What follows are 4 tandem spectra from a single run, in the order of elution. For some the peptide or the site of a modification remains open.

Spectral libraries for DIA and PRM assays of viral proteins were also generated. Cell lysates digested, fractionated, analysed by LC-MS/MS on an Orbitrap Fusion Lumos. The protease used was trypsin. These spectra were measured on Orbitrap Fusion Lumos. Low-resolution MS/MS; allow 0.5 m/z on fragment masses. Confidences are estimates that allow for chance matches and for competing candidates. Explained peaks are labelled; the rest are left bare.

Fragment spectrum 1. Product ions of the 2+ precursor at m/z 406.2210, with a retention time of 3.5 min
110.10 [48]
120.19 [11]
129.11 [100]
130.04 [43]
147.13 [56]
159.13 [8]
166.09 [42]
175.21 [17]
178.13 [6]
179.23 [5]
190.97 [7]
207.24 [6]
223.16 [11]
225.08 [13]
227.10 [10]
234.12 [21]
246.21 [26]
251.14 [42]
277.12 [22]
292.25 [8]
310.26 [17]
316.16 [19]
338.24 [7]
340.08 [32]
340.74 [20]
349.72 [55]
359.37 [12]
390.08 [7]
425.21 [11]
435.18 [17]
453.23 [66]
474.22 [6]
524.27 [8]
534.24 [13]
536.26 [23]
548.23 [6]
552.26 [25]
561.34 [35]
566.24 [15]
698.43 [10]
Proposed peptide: no peptide assigned

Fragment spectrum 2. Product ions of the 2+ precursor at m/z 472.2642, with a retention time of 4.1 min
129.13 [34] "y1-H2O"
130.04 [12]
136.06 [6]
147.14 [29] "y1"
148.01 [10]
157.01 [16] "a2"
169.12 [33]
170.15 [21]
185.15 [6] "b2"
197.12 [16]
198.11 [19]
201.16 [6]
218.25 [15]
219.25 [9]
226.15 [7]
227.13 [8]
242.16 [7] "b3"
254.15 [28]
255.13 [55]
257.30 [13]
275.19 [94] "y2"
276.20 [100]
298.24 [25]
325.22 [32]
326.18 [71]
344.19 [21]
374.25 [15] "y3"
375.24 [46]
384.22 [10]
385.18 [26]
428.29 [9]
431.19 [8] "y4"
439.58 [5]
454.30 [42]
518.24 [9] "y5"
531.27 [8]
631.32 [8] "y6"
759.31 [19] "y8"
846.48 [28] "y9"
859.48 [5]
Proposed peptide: PSGAISGVQK, probable, 90%

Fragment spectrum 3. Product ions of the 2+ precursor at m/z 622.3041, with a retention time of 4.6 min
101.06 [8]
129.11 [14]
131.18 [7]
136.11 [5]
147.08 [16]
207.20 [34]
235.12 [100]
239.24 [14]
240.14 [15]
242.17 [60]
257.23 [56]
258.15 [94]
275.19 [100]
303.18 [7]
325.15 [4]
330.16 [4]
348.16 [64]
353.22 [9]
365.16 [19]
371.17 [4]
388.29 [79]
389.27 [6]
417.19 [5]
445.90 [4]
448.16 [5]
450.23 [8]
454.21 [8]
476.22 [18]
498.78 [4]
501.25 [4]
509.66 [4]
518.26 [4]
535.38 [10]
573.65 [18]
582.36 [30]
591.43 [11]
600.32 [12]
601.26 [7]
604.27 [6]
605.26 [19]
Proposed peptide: unidentified

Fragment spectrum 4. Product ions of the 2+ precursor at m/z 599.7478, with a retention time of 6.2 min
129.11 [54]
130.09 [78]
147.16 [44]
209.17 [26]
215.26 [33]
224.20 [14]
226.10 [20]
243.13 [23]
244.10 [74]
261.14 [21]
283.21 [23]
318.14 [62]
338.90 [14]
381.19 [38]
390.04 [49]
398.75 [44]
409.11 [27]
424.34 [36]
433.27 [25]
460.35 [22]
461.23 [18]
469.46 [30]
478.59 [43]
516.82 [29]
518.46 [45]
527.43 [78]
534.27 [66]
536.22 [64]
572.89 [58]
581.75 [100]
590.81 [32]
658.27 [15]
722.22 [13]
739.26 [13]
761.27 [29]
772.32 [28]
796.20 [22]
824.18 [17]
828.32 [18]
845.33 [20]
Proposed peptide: no peptide assigned